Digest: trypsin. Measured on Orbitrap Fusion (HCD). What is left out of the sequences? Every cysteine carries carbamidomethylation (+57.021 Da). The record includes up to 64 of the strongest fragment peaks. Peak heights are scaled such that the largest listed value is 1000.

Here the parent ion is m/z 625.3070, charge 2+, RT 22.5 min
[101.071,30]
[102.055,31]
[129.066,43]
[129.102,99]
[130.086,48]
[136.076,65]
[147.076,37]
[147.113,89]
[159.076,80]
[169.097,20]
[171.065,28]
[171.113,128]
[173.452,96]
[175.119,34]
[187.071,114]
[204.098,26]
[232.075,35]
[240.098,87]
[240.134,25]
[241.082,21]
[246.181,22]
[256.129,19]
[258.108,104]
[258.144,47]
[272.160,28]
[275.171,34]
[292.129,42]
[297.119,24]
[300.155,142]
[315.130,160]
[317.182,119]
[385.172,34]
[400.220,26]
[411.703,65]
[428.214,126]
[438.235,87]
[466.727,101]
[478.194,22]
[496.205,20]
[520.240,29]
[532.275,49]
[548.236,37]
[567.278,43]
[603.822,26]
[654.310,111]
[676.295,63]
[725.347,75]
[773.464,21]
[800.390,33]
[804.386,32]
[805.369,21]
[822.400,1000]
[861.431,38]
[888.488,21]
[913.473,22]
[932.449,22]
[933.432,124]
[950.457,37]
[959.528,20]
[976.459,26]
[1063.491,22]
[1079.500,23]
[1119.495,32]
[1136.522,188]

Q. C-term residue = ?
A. Lysine, written K.

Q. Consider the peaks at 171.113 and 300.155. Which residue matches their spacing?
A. The observed gap, 129.042, agrees with the residue mass of glutamate (E), 129.043.

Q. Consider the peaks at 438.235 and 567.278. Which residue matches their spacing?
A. The difference is 129.043, which corresponds to glutamate (E), residue mass 129.043.

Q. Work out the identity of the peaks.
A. {"immonium Q": 101.071, "immonium E": 102.055, "y1-H2O": 129.102, "y1-NH3": 130.086, "immonium Y": 136.076, "y1": 147.113, "int AS": 159.076, "int PA": 169.097, "b2": 171.113, "int GE": 187.071, "int EQ-H2O": 240.098, "int PAS": 256.129, "int EQ": 258.108, "y2-NH3": 258.144, "a3": 272.160, "y2": 275.171, "int YQ": 292.129, "int GEQ-H2O": 297.119, "b3": 300.155, "int GEQ": 315.130, "int PASE": 385.172, "a4": 400.220, "y7++": 411.703, "b4": 428.214, "y3": 438.235, "y8-H2O++": 466.727, "int PASEY": 548.236, "y4": 567.278, "y5": 654.310, "int PASEYQ": 676.295, "y6": 725.347, "y7-H2O": 804.386, "y7-NH3": 805.369, "y7": 822.400, "y8-H2O": 932.449, "y8-NH3": 933.432, "y8": 950.457, "y9": 1079.500, "y10-NH3": 1119.495, "y10": 1136.522}

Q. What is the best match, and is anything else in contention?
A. IGEQPASEYQK (near certain)

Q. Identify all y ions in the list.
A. y1, y2, y3, y4, y5, y6, y7, y8, y9 and y10.